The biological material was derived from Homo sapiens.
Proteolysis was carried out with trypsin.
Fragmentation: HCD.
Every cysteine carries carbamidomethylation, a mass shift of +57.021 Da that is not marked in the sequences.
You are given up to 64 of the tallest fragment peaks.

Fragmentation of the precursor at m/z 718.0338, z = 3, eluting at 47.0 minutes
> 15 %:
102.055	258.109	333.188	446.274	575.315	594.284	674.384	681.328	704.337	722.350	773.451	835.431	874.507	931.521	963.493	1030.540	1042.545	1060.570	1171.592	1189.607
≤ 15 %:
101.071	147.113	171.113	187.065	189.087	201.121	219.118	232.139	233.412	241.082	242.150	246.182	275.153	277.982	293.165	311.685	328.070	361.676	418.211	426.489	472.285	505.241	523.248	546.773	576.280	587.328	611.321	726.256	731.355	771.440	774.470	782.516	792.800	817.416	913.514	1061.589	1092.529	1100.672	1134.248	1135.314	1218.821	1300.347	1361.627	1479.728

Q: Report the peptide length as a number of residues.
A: Its length is 19 residues.

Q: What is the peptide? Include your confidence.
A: [+42.0106]-LHTEAQIQEEGTVVELTGR, 99%

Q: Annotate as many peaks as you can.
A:
y2	232.139
y3	333.188
y4	446.274
y5	575.315
y6	674.384
y7	773.451
y8	874.507
y9	931.521
y10	1060.570
y11	1189.607
b2	293.165
b4	523.248
b5	594.284
b6	722.350
b6(2+)	361.676
b7	835.431
b7(2+)	418.211
b8	963.493
b9	1092.529
b9(2+)	546.773
y9-H2O	913.514
y10-H2O	1042.545
y11-H2O	1171.592
b2-H2O	275.153
b4-H2O	505.241
b5-H2O	576.280
b6-H2O	704.337
b7-H2O	817.416
b12-H2O	1361.627
b12-H2O(2+)	681.328
b13-NH3(2+)	731.355
QI internal	242.150
QE internal	258.109
imm(Q)	101.071
imm(E)	102.055